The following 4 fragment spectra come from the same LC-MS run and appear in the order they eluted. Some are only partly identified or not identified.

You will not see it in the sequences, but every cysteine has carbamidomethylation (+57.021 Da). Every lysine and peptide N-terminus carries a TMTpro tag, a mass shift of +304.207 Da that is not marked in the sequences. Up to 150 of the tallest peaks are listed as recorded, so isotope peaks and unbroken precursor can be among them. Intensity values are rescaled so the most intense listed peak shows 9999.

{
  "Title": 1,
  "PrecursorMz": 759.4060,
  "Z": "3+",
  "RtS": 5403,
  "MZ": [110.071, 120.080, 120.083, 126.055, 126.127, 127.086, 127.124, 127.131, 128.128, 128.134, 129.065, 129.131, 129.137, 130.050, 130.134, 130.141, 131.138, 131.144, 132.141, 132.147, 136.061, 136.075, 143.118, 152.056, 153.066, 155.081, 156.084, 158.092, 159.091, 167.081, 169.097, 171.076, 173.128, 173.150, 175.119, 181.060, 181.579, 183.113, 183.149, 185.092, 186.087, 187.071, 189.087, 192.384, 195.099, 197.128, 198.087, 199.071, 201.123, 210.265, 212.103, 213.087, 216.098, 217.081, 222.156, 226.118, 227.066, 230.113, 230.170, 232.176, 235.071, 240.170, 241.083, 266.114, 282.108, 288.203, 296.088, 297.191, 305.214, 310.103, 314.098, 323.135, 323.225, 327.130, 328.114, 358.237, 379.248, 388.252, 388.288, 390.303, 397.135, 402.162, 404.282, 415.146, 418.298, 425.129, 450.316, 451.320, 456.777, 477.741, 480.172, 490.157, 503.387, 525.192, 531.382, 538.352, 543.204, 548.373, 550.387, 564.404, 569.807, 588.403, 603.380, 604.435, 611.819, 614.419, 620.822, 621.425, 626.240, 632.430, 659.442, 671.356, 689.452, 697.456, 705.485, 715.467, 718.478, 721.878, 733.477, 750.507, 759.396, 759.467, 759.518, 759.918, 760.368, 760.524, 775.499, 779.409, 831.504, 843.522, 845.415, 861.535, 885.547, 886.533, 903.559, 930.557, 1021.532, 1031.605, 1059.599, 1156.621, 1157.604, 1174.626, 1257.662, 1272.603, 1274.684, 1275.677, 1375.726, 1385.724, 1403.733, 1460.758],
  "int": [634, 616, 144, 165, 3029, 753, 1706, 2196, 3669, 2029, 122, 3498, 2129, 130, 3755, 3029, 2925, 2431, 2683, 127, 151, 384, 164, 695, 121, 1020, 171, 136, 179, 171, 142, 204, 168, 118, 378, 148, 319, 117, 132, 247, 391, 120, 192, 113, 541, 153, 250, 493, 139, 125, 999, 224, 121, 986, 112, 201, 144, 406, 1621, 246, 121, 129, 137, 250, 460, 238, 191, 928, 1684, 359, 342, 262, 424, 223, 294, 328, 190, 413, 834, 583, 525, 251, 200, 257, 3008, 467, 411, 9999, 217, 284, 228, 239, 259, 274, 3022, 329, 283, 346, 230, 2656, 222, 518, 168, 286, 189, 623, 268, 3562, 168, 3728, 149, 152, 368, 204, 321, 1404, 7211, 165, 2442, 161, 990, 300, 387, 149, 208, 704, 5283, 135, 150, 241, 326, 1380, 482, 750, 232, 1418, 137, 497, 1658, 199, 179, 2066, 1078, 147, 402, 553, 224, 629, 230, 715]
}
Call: LLTTQS[+79.9663]EDTQGPGLK
Confidence: 99%
Not ruled out: none found
Modified residues: phosphorylation on S6
Molecular formula: C83[13C]14H165N20[15N]4O35P
Theoretical neutral mass: 2275.1958 Da
What each peak is: tag reporter (126.127), int GP-28 (127.086), tag reporter (127.124), tag reporter (127.131), tag reporter (128.128), tag reporter (128.134), tag reporter (129.131), tag reporter (129.137), tag reporter (130.134), tag reporter (130.141), tag reporter (131.138), tag reporter (131.144), tag reporter (132.141), tag reporter (132.147), int GP (155.081), int GP 13C (156.084), int QG-28 (158.092), int QG (186.087), int DT-28 (189.087), int DT-18 (199.071), int GPG (212.103), int DT (217.081), int TQ (230.113), intact tag (305.214), y5^2 (388.252), a1 (390.303), int DTQG (402.162), b1 (418.298), y1 (451.320), a2 (503.387), b2 (531.382), y2 (564.404), a3 (604.435), b3-18 (614.419), y3 (621.425), b3 (632.430), a4 (705.485), b4-18 (715.467), y4 (718.478), b4 (733.477), y5 (775.499), b5-18 (843.522), b5 (861.535), y6-17 (886.533), y6 (903.559), b6-98 (930.557), b7-98 (1059.599), b8-98 (1174.626), b8 (1272.603), b9-98 (1275.677), b10-98 (1403.733), b11-98 (1460.758)

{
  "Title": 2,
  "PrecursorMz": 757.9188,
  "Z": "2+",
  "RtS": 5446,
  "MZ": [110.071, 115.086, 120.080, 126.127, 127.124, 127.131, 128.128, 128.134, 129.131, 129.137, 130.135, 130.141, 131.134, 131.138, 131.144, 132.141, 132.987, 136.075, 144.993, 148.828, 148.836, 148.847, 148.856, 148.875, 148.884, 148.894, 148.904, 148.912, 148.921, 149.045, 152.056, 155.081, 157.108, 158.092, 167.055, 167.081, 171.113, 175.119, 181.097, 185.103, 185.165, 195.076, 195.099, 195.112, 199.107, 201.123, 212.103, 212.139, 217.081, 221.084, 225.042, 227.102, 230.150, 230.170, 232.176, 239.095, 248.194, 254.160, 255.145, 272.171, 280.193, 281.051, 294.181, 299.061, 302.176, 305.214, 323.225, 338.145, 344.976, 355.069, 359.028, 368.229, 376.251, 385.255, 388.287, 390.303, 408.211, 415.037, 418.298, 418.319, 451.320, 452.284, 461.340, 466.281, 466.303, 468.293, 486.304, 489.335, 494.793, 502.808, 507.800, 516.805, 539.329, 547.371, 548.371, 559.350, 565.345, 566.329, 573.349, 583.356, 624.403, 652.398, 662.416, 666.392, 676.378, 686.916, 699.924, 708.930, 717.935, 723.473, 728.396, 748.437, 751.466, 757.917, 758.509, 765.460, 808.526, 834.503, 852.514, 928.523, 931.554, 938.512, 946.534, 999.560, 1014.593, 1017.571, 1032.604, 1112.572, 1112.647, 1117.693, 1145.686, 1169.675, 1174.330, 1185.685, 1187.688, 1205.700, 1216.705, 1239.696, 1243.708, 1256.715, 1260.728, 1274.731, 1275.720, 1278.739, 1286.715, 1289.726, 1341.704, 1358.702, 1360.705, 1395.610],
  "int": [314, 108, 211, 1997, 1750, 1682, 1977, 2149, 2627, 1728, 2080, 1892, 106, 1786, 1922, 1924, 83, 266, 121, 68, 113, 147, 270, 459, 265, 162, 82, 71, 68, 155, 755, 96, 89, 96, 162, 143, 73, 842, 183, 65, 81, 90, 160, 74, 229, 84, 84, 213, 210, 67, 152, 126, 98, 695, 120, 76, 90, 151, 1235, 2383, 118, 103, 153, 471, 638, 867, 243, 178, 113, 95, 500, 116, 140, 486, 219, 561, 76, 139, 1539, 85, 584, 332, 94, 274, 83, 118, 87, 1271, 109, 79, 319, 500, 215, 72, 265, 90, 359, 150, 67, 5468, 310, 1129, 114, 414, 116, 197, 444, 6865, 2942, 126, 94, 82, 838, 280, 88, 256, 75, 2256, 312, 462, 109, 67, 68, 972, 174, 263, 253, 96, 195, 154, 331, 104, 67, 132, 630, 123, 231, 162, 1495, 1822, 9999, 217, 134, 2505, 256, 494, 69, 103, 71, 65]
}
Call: LAYVT[+79.9663]PTIPR
Confidence: 99%
Not ruled out: none found
Modified residues: phosphorylation on T5
Molecular formula: C61[13C]7H113N14[15N]2O20P
Theoretical neutral mass: 1513.8230 Da
What each peak is: tag reporter (126.127), tag reporter (127.124), tag reporter (127.131), tag reporter (128.128), tag reporter (128.134), tag reporter (129.131), tag reporter (129.137), tag reporter (130.135), tag reporter (130.141), tag reporter (131.134), tag reporter (131.138), tag reporter (131.144), tag reporter (132.141), imm. Y (136.075), y1-18 (157.108), y1-17 (158.092), int PT-28 (171.113), y1 (175.119), int PT-18 (181.097), int PT (199.107), y2-18 (254.160), y2-17 (255.145), y2 (272.171), intact tag (305.214), y3-17 (368.229), y3 (385.255), a1 (390.303), b1 (418.298), a2 (461.340), y4-18 (468.293), y4 (486.304), b2 (489.335), y5-18 (565.345), y5-17 (566.329), y5 (583.356), a3 (624.403), b3 (652.398), y6-98 (666.392), parent-98^2 (708.930), a4 (723.473), b4 (751.466), parent^2 (757.917), y7-98 (765.460), b5-98 (834.503), y8-98 (928.523), b6-98 (931.554), y9-98 (999.560), b7-98 (1032.604), b7-18 (1112.572), b8-98 (1145.686)

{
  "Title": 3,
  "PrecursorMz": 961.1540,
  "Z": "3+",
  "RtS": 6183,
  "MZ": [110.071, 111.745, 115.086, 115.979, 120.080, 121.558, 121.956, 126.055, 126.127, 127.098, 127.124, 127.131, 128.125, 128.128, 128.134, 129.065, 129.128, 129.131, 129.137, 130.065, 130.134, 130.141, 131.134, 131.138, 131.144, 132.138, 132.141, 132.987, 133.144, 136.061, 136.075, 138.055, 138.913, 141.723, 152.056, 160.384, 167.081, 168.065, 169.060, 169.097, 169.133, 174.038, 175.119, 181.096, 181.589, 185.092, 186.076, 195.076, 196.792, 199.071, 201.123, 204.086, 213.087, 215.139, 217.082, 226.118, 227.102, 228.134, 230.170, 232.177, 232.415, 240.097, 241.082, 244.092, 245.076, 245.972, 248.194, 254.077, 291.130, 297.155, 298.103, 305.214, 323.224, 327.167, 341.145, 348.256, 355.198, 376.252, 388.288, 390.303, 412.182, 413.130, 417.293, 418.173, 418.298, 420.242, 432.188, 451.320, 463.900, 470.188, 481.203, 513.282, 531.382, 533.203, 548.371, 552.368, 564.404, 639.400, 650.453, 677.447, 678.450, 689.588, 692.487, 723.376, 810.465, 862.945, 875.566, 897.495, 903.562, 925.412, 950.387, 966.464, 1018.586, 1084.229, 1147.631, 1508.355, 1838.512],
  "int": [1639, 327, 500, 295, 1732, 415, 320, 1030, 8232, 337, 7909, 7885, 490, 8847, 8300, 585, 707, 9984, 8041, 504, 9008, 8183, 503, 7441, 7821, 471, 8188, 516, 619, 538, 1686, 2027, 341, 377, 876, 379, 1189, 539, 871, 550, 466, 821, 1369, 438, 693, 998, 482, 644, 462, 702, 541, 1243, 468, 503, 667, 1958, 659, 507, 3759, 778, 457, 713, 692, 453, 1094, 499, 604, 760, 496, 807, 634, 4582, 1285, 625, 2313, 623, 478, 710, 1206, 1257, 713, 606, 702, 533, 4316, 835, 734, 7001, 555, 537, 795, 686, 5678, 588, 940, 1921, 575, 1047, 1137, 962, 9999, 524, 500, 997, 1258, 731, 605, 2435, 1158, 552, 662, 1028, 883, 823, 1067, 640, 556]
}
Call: IIFPQDES[+79.9663]SDLNLQSGNSTK
Confidence: 55%
Not ruled out: IIFPQDESS[+79.9663]DLNLQSGNSTK - 45%
The peaks do not settle the modification site.
What each peak is (top candidate): imm. F (120.080), tag reporter (126.127), tag reporter (127.124), tag reporter (127.131), tag reporter (128.125), tag reporter (128.128), tag reporter (128.134), tag reporter (129.128), tag reporter (129.131), tag reporter (129.137), tag reporter (130.134), tag reporter (130.141), tag reporter (131.134), tag reporter (131.138), tag reporter (131.144), tag reporter (132.138), tag reporter (132.141), tag reporter (133.144), intact tag (305.214), int PQD (341.145), a1 (390.303), b1 (418.298), y1 (451.320), int PQDE (470.188), y7^2 (513.282), b2 (531.382), y2 (552.368), y3 (639.400), a3 (650.453), b3 (678.450), y5 (810.465), a5 (875.566), y6 (897.495), b5 (903.562), b6 (1018.586), b7 (1147.631)

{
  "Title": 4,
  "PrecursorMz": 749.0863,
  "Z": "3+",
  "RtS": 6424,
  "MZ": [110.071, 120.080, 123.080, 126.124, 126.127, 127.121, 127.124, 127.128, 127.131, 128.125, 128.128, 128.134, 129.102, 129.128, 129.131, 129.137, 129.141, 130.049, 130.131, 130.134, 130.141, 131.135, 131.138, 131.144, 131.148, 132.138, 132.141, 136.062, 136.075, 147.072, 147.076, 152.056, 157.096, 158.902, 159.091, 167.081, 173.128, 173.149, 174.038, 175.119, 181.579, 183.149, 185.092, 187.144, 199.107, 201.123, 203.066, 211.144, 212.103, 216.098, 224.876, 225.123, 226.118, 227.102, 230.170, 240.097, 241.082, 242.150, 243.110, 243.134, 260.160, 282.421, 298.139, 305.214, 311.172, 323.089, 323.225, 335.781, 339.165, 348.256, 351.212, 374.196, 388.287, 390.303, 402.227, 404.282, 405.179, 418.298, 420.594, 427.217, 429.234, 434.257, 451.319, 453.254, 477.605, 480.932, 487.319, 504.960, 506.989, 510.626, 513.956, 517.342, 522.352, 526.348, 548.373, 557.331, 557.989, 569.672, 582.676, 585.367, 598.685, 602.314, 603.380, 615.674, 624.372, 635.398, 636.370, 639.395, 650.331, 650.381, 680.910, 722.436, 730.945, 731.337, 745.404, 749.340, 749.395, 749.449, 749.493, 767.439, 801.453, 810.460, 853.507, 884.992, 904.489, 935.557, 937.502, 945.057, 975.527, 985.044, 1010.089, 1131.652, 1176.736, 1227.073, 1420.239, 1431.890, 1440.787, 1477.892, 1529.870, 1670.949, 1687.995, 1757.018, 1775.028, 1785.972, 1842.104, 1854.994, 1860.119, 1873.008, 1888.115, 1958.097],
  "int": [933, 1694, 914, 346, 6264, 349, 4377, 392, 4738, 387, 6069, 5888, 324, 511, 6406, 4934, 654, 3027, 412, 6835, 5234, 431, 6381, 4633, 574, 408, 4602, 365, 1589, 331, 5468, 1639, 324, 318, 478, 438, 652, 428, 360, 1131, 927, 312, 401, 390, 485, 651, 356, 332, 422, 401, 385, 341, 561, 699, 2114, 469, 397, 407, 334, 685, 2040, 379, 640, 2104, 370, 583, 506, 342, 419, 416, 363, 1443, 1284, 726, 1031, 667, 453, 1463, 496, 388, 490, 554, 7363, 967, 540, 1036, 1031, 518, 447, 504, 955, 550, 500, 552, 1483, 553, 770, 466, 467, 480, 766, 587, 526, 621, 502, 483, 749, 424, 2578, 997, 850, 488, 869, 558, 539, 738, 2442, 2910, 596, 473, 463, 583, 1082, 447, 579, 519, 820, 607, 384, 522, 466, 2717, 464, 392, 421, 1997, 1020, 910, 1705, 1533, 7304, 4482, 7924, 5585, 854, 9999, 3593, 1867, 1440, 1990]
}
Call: RSAKPETVIDS[+79.9663]LLQ
Confidence: 45%
Not ruled out: RS[+79.9663]AKPETVIDSLLQ - 30%; RSAKPET[+79.9663]VIDSLLQ - 25%
The peaks do not settle the modification site.
What each peak is (top candidate): tag reporter (126.124), tag reporter (126.127), tag reporter (127.121), tag reporter (127.124), tag reporter (127.128), tag reporter (127.131), tag reporter (128.125), tag reporter (128.128), tag reporter (128.134), tag reporter (129.128), tag reporter (129.131), tag reporter (129.137), tag reporter (129.141), tag reporter (130.131), tag reporter (130.134), tag reporter (130.141), tag reporter (131.135), tag reporter (131.138), tag reporter (131.144), tag reporter (131.148), tag reporter (132.138), tag reporter (132.141), y1 (147.076), y2-18 (242.150), y2-17 (243.134), y2 (260.160), intact tag (305.214), int PETV (427.217), int TVID (429.234), b4-18^2 (517.342), b4^2 (526.348), b6^2 (639.395), b7-18^2 (680.910), b8-17^2 (730.945), b10^2 (853.507), b12-17^2 (985.044), b8 (1477.892), b10-18 (1687.995), b11-98 (1775.028), b11-18 (1854.994), b11 (1873.008), b12-98 (1888.115)

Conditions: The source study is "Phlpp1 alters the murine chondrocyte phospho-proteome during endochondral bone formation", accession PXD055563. The sample originates from Mus musculus. Proteins were subjected to digestion with trypsin. Instrument for these spectra: Orbitrap Fusion Lumos.